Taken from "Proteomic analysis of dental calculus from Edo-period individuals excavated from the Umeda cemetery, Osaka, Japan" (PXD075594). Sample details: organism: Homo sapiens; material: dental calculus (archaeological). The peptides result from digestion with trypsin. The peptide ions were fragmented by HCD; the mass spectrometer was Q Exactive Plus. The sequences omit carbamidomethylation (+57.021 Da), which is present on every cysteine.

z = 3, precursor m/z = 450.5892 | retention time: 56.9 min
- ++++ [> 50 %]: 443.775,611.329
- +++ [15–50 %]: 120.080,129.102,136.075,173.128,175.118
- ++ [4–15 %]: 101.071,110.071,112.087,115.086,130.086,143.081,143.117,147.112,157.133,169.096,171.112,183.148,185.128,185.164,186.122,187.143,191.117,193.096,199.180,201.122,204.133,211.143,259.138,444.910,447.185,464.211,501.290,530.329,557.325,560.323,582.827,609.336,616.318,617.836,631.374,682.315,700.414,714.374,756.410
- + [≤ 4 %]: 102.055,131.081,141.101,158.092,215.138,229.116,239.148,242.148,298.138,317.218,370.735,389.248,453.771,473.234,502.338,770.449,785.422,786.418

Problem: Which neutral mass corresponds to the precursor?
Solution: A neutral mass of 1348.746 Da follows from (m/z − 1.00728) × 3.

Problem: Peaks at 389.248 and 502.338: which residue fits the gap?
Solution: The gap comes to 113.090. The residue that fits is leucine or isoleucine (L/I), residue mass 113.084.

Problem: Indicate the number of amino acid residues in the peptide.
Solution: 11 residues long.

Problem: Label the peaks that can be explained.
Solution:
y1 +R 175.118
y3 +IT 389.248
y4 +I 502.338
y5 +E 631.374
y7²⁺ +VR 443.775
y8²⁺ +D 501.290
y9²⁺ +Y 582.827
y10²⁺ +G 611.329
b2 +KG 186.122
b4 +YD 464.211
y1-NH3 158.092
y2-NH3 259.138
y6-NH3 770.449
b2-NH3 169.096
b4-NH3 447.185
precursor-NH3³⁺ 444.910
int. IT-CO 187.143
int. IT 215.138
Imm-E 102.055
Imm-R-NH3 112.087
Imm-Y 136.075

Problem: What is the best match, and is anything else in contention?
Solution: KGYDVREIITR 99%